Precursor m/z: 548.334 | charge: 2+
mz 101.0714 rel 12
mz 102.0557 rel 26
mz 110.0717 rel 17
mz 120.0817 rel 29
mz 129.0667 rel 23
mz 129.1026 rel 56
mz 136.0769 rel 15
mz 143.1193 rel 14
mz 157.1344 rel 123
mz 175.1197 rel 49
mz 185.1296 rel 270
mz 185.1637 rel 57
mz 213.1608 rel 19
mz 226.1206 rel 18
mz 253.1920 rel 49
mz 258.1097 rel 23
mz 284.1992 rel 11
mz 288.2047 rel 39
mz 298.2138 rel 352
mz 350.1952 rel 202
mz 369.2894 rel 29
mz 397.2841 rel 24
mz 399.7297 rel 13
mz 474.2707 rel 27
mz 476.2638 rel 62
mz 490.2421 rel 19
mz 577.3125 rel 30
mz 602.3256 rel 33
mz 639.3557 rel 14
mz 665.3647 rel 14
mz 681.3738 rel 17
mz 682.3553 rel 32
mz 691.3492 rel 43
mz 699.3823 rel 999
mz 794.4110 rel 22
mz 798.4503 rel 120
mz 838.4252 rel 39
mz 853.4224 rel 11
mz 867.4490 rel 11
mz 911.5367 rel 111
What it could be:
#1 ALLVPQGELR (firm)
Modified residues: none
Elemental formula: C49H86N14O14
Calculated monoisotopic mass: 1094.6448 Da
Intensity explained: 82%
From protein: L-rhamnose isomerase (DEACI_1977, A0A8S0WY63)
Protein positions: 332-341
Precursor neutral mass: 1094.653 Da
Order taken from the database: A1-L2, G7-E8
Ion assignments: 175.12 = y1, 288.20 = y2, 474.27 = y4, 602.33 = y5, 699.38 = y6, 350.20 = y6(2+), 798.45 = y7, 399.73 = y7(2+), 911.54 = y8, 185.13 = b2, 298.21 = b3, 397.28 = b4, 681.37 = y6-H2O, 682.36 = y6-NH3, 157.13 = a2, 369.29 = a4, 213.16 = internal-LV, 226.12 = internal-PQ, 101.07 = imm(Q), 102.06 = imm(E)
Likely also present: AGEFNTPFGR, 2+, precursor 548.27. Ions: 129.07 = b2, 258.11 = b3, 476.26 = y4, 577.31 = y5, 838.43 = y7

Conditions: Sample species: Acididesulfobacillus acetoxydans. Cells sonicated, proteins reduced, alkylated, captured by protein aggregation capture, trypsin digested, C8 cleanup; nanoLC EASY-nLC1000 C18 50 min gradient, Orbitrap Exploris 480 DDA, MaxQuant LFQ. Conditions of this sample: strain: DSM 29876; material: cells; medium: anoxic basal medium with glycerol and yeast extract; time: mid-exponential phase; treatment: nitrate as electron acceptor (20 mM nitrate). The proteins were cleaved with trypsin. Mass spectrometer Orbitrap Exploris 480, fragmentation HCD.